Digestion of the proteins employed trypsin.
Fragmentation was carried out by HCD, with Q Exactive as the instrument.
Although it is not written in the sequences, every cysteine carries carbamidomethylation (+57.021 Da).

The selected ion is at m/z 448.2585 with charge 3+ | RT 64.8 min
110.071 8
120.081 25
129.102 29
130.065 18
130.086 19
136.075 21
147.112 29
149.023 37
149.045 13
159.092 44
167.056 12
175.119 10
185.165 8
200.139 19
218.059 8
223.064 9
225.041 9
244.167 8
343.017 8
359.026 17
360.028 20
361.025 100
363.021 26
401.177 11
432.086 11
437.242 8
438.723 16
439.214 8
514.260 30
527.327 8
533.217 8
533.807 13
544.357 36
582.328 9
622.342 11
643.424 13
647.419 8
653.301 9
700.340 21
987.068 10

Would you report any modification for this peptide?
No modifications to list.

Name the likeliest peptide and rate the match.
DRELWVQRLK
Match confidence: 99%

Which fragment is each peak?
{"147.11": "y(1)", "544.36": "y(4)", "643.42": "y(5)", "401.18": "b(3)", "514.26": "b(4)", "700.34": "b(5)", "129.10": "y(1)-H2O", "130.09": "y(1)-NH3", "200.14": "y(3)-NH3(2+)", "527.33": "y(4)-NH3", "159.09": "imm(W)"}